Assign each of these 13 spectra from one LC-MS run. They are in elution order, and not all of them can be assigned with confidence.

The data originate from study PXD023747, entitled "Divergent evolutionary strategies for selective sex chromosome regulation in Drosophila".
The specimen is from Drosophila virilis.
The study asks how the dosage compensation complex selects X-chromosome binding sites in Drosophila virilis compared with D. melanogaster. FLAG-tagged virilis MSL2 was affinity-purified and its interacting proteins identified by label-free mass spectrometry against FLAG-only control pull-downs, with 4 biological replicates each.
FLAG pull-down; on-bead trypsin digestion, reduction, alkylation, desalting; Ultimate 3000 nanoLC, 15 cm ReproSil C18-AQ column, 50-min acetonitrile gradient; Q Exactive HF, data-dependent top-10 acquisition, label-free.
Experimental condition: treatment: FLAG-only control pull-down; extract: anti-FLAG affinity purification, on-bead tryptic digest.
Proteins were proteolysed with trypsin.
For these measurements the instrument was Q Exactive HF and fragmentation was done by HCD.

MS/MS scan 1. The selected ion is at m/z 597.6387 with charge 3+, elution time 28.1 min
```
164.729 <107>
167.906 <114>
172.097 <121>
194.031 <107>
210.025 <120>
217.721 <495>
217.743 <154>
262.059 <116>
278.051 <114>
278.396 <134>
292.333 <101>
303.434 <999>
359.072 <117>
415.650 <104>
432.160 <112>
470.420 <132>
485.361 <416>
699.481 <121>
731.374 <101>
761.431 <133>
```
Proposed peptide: unknown

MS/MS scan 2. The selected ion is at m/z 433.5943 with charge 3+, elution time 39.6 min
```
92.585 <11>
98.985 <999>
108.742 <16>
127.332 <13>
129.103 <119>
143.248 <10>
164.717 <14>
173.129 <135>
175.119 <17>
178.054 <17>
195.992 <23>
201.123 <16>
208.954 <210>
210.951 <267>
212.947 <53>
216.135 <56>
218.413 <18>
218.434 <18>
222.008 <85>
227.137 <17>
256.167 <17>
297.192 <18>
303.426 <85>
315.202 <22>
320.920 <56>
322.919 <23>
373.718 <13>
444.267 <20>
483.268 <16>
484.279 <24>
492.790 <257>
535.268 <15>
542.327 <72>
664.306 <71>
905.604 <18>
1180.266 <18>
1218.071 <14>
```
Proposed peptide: SKVPPPRPAPPR (0.85); or other (0.15)
Molecular formula: C59H99N19O14
Order not shown by the fragments: S1-K2, P5-P11
Matched peaks:
```
92.585 <11> "?"
98.985 <999> "?"
108.742 <16> "?"
127.332 <13> "?"
129.103 <119> "?"
143.248 <10> "?"
164.717 <14> "?"
173.129 <135> "?"
175.119 <17> "y(1)+"
178.054 <17> "?"
195.992 <23> "?"
201.123 <16> "?"
208.954 <210> "?"
210.951 <267> "?"
212.947 <53> "?"
216.135 <56> "b(2)+"
218.413 <18> "?"
218.434 <18> "?"
222.008 <85> "?"
227.137 <17> "?"
256.167 <17> "?"
297.192 <18> "b(3)-H2O+"
303.426 <85> "?"
315.202 <22> "b(3)+"
320.920 <56> "?"
322.919 <23> "?"
373.718 <13> "?"
444.267 <20> "y(8)++"
483.268 <16> "?"
484.279 <24> "y(9)-NH3++"
492.790 <257> "y(9)++"
535.268 <15> "?"
542.327 <72> "y(10)++"
664.306 <71> "?"
905.604 <18> "?"
1180.266 <18> "?"
1218.071 <14> "?"
```

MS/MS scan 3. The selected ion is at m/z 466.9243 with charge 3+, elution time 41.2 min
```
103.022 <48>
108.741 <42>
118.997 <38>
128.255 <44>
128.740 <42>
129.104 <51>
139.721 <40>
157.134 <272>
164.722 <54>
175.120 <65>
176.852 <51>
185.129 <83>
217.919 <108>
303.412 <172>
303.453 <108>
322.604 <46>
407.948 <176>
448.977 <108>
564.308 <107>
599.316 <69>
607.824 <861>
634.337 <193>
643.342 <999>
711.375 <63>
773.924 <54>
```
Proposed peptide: IASGTQIHRPYR (0.85); or other (0.15)
Molecular formula: C61H99N21O17
Order not shown by the fragments: G4-Y11
Matched peaks:
```
103.022 <48> "?"
108.741 <42> "?"
118.997 <38> "?"
128.255 <44> "?"
128.740 <42> "?"
129.104 <51> "?"
139.721 <40> "?"
157.134 <272> "a(2)+"
164.722 <54> "?"
175.120 <65> "y(1)+"
176.852 <51> "?"
185.129 <83> "b(2)+"
217.919 <108> "?"
303.412 <172> "?"
303.453 <108> "?"
322.604 <46> "?"
407.948 <176> "?"
448.977 <108> "?"
564.308 <107> "y(9)++"
599.316 <69> "y(10)-NH3++"
607.824 <861> "y(10)++"
634.337 <193> "y(11)-H2O++"
643.342 <999> "y(11)++"
711.375 <63> "y(5)-NH3+"
773.924 <54> "?"
```

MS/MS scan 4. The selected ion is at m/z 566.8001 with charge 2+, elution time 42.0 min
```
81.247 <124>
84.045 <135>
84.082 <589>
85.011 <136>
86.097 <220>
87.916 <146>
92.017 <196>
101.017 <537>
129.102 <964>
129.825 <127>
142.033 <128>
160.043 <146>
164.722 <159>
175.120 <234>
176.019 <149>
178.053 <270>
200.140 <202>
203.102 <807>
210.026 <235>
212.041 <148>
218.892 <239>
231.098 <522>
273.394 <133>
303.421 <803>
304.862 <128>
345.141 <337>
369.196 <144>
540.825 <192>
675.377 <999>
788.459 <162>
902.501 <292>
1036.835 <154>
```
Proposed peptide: TENISGDIKR (0.65); or other (0.35)
Matched peaks:
```
81.247 <124> "?"
84.045 <135> "immonium E-H2O"
84.082 <589> "immonium K-NH3"
85.011 <136> "?"
86.097 <220> "immonium L/I"
87.916 <146> "?"
92.017 <196> "?"
101.017 <537> "?"
129.102 <964> "?"
129.825 <127> "?"
142.033 <128> "?"
160.043 <146> "?"
164.722 <159> "?"
175.120 <234> "y(1)+"
176.019 <149> "?"
178.053 <270> "?"
200.140 <202> "?"
203.102 <807> "a(2)+"
210.026 <235> "?"
212.041 <148> "?"
218.892 <239> "?"
231.098 <522> "b(2)+"
273.394 <133> "?"
303.421 <803> "?"
304.862 <128> "?"
345.141 <337> "b(3)+"
369.196 <144> "?"
540.825 <192> "?"
675.377 <999> "y(6)+"
788.459 <162> "y(7)+"
902.501 <292> "y(8)+"
1036.835 <154> "?"
```

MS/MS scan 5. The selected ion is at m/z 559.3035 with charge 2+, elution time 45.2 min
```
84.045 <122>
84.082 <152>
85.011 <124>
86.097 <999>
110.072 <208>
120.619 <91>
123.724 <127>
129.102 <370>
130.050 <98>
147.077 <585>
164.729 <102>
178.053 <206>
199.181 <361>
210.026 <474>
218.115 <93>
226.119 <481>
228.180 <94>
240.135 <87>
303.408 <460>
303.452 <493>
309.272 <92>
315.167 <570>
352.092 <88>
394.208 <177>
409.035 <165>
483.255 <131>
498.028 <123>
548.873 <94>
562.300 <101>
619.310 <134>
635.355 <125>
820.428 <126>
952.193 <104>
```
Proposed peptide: LAPQPQPAPAQ (0.75); or other (0.25)
Matched peaks:
```
84.045 <122> "immonium Q-NH3"
84.082 <152> "?"
85.011 <124> "?"
86.097 <999> "immonium L/I"
110.072 <208> "?"
120.619 <91> "?"
123.724 <127> "?"
129.102 <370> "?"
130.050 <98> "y(1)-NH3+"
147.077 <585> "y(1)+"
164.729 <102> "?"
178.053 <206> "?"
199.181 <361> "?"
210.026 <474> "?"
218.115 <93> "y(2)+"
226.119 <481> "?"
228.180 <94> "?"
240.135 <87> "internal APA"
303.408 <460> "?"
303.452 <493> "?"
309.272 <92> "?"
315.167 <570> "y(3)+"
352.092 <88> "?"
394.208 <177> "internal APQP"
409.035 <165> "?"
483.255 <131> "y(5)+"
498.028 <123> "?"
548.873 <94> "?"
562.300 <101> "internal PQPAPA"
619.310 <134> "?"
635.355 <125> "b(6)+"
820.428 <126> "?"
952.193 <104> "?"
```

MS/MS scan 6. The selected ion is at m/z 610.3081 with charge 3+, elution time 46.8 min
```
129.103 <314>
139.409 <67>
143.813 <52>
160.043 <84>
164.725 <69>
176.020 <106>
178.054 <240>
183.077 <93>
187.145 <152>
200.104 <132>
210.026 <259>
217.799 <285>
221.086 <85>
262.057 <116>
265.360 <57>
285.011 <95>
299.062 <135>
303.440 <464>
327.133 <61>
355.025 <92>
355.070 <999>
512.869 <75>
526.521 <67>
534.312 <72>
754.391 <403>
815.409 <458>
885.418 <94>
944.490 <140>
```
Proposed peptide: AQALRDTSTMGYMAGKK (0.90)
Molecular formula: C76H129N23O25S2
Order not shown by the fragments: A1-Q2, A3-T9, G11-Y12, M13-K17
Matched peaks:
```
129.103 <314> "y(1)-H2O+"
139.409 <67> "?"
143.813 <52> "?"
160.043 <84> "?"
164.725 <69> "?"
176.020 <106> "?"
178.054 <240> "?"
183.077 <93> "b(2)-NH3+"
187.145 <152> "?"
200.104 <132> "b(2)+"
210.026 <259> "?"
217.799 <285> "?"
221.086 <85> "?"
262.057 <116> "?"
265.360 <57> "?"
285.011 <95> "?"
299.062 <135> "?"
303.440 <464> "?"
327.133 <61> "?"
355.025 <92> "?"
355.070 <999> "?"
512.869 <75> "?"
526.521 <67> "?"
534.312 <72> "y(5)+"
754.391 <403> "y(7)+"
815.409 <458> "y(15)++"
885.418 <94> "y(8)+"
944.490 <140> "b(9)+"
```

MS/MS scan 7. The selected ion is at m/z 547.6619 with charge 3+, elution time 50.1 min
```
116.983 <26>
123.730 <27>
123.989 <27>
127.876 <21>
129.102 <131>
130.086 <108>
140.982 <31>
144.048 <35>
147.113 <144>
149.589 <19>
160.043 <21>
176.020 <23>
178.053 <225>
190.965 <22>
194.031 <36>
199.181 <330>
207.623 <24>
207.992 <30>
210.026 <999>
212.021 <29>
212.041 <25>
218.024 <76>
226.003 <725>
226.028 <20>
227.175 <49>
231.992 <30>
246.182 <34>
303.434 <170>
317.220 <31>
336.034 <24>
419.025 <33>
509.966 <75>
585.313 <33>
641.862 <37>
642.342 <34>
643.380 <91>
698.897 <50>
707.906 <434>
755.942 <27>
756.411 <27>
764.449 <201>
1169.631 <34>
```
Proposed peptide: IIENKRLDAGLTAVK (0.90)
Molecular formula: C72H129N21O22
Order not shown by the fragments: N4-T12
Matched peaks:
```
116.983 <26> "?"
123.730 <27> "?"
123.989 <27> "?"
127.876 <21> "?"
129.102 <131> "y(1)-H2O+"
130.086 <108> "y(1)-NH3+"
140.982 <31> "?"
144.048 <35> "?"
147.113 <144> "y(1)+"
149.589 <19> "?"
160.043 <21> "?"
176.020 <23> "?"
178.053 <225> "?"
190.965 <22> "?"
194.031 <36> "?"
199.181 <330> "a(2)+"
207.623 <24> "?"
207.992 <30> "?"
210.026 <999> "?"
212.021 <29> "?"
212.041 <25> "?"
218.024 <76> "?"
226.003 <725> "?"
226.028 <20> "?"
227.175 <49> "b(2)+"
231.992 <30> "?"
246.182 <34> "y(2)+"
303.434 <170> "?"
317.220 <31> "y(3)+"
336.034 <24> "?"
419.025 <33> "?"
509.966 <75> "y(14)+++"
585.313 <33> "?"
641.862 <37> "?"
642.342 <34> "?"
643.380 <91> "y(12)++"
698.897 <50> "y(13)-H2O++"
707.906 <434> "y(13)++"
755.942 <27> "y(14)-NH3++"
756.411 <27> "?"
764.449 <201> "y(14)++"
1169.631 <34> "?"
```

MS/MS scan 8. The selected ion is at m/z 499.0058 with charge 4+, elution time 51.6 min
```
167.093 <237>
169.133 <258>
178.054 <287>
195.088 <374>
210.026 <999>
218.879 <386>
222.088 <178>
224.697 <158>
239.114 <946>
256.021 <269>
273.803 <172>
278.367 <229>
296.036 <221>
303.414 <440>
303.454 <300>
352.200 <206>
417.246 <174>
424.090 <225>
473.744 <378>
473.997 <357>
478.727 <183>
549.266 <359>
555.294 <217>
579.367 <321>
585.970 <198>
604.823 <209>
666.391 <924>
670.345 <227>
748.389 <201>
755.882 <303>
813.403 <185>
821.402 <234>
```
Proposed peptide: THLMMREGIEESYRLK (0.90)
Molecular formula: C85H141N25O26S2
Order not shown by the fragments: M5-G8, I9-E11, Y13-K16
Matched peaks:
```
167.093 <237> "?"
169.133 <258> "?"
178.054 <287> "?"
195.088 <374> "?"
210.026 <999> "?"
218.879 <386> "?"
222.088 <178> "?"
224.697 <158> "?"
239.114 <946> "b(2)+"
256.021 <269> "?"
273.803 <172> "?"
278.367 <229> "?"
296.036 <221> "?"
303.414 <440> "?"
303.454 <300> "?"
352.200 <206> "b(3)+"
417.246 <174> "?"
424.090 <225> "?"
473.744 <378> "y(15)++++"
473.997 <357> "y(15)++++ isotope"
478.727 <183> "b(8)++"
549.266 <359> "?"
555.294 <217> "?"
579.367 <321> "y(4)+"
585.970 <198> "?"
604.823 <209> "?"
666.391 <924> "y(5)+"
670.345 <227> "?"
748.389 <201> "?"
755.882 <303> "y(12)++"
813.403 <185> "?"
821.402 <234> "y(13)++"
```

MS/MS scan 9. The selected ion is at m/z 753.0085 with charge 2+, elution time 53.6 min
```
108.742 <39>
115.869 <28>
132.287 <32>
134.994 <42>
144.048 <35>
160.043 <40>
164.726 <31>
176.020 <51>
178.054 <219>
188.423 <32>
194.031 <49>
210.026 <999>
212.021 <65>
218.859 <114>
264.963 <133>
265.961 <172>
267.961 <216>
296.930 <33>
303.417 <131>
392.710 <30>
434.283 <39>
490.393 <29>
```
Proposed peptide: not identified

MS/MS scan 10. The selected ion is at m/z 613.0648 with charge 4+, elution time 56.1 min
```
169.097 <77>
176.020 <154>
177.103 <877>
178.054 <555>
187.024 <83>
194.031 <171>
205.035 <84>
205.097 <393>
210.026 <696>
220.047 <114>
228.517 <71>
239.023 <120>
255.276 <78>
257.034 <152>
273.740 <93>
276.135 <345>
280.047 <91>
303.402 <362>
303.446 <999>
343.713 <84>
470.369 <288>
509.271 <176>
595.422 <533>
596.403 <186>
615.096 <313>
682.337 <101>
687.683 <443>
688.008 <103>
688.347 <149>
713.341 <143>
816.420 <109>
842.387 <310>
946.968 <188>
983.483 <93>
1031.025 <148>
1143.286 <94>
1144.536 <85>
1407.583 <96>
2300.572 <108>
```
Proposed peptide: GFALPAVEHQHQQQQQLSFGAK (0.60); or other (0.40)
Matched peaks:
```
169.097 <77> "?"
176.020 <154> "?"
177.103 <877> "a(2)+"
178.054 <555> "?"
187.024 <83> "?"
194.031 <171> "?"
205.035 <84> "?"
205.097 <393> "b(2)+"
210.026 <696> "?"
220.047 <114> "?"
228.517 <71> "?"
239.023 <120> "?"
255.276 <78> "?"
257.034 <152> "?"
273.740 <93> "?"
276.135 <345> "b(3)+"
280.047 <91> "?"
303.402 <362> "?"
303.446 <999> "?"
343.713 <84> "?"
470.369 <288> "?"
509.271 <176> "y(5)+"
595.422 <533> "?"
596.403 <186> "?"
615.096 <313> "?"
682.337 <101> "?"
687.683 <443> "y(18)+++"
688.008 <103> "?"
688.347 <149> "?"
713.341 <143> "b(13)-H2O++"
816.420 <109> "?"
842.387 <310> "?"
946.968 <188> "y(16)++"
983.483 <93> "?"
1031.025 <148> "y(18)++"
1143.286 <94> "?"
1144.536 <85> "?"
1407.583 <96> "?"
2300.572 <108> "?"
```

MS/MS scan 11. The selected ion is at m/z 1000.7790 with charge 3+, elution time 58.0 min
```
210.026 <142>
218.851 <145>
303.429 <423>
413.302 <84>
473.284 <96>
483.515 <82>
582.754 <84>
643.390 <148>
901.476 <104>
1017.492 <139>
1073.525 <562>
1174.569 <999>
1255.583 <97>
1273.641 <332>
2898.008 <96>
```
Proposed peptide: QVSKENAEMQC(cam)DC(cam)FVTGDEEGLGQLR (0.60); or other (0.40)
Matched peaks:
```
210.026 <142> "?"
218.851 <145> "?"
303.429 <423> "?"
413.302 <84> "?"
473.284 <96> "y(4)+"
483.515 <82> "?"
582.754 <84> "?"
643.390 <148> "y(6)+"
901.476 <104> "y(8)+"
1017.492 <139> "?"
1073.525 <562> "y(10)+"
1174.569 <999> "y(11)+"
1255.583 <97> "?"
1273.641 <332> "y(12)+"
2898.008 <96> "?"
```

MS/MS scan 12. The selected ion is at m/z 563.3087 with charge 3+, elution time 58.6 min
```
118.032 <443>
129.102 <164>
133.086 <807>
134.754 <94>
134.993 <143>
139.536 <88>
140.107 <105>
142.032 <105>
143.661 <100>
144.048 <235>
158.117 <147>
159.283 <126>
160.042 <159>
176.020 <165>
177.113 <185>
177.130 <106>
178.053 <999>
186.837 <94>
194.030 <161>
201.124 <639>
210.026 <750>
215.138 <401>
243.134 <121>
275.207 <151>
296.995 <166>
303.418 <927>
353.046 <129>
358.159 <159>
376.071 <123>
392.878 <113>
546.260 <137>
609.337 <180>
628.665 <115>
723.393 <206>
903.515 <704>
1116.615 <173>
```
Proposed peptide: IEDITNVGSELIEKK (0.90)
Molecular formula: C73H126N18O27
Order not shown by the fragments: I1-E2, N6-V7, G8-E13
Matched peaks:
```
118.032 <443> "?"
129.102 <164> "y(1)-H2O+"
133.086 <807> "?"
134.754 <94> "?"
134.993 <143> "?"
139.536 <88> "?"
140.107 <105> "?"
142.032 <105> "?"
143.661 <100> "?"
144.048 <235> "?"
158.117 <147> "?"
159.283 <126> "?"
160.042 <159> "?"
176.020 <165> "?"
177.113 <185> "?"
177.130 <106> "?"
178.053 <999> "?"
186.837 <94> "?"
194.030 <161> "?"
201.124 <639> "?"
210.026 <750> "?"
215.138 <401> "a(2)+"
243.134 <121> "b(2)+"
275.207 <151> "y(2)+"
296.995 <166> "?"
303.418 <927> "?"
353.046 <129> "?"
358.159 <159> "b(3)+"
376.071 <123> "?"
392.878 <113> "?"
546.260 <137> "?"
609.337 <180> "y(11)++"
628.665 <115> "?"
723.393 <206> "y(13)++"
903.515 <704> "y(8)+"
1116.615 <173> "y(10)+"
```

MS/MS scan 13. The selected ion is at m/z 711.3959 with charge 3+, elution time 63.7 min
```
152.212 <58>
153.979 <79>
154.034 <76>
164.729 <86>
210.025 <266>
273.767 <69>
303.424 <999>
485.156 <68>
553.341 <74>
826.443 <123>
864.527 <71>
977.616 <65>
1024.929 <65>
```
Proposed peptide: LLARPLEAIEEAGESPALPR (0.60); or other (0.40)
Matched peaks:
```
152.212 <58> "?"
153.979 <79> "?"
154.034 <76> "?"
164.729 <86> "?"
210.025 <266> "?"
273.767 <69> "?"
303.424 <999> "?"
485.156 <68> "?"
553.341 <74> "y(5)+"
826.443 <123> "y(8)+"
864.527 <71> "b(8)+"
977.616 <65> "b(9)+"
1024.929 <65> "?"
```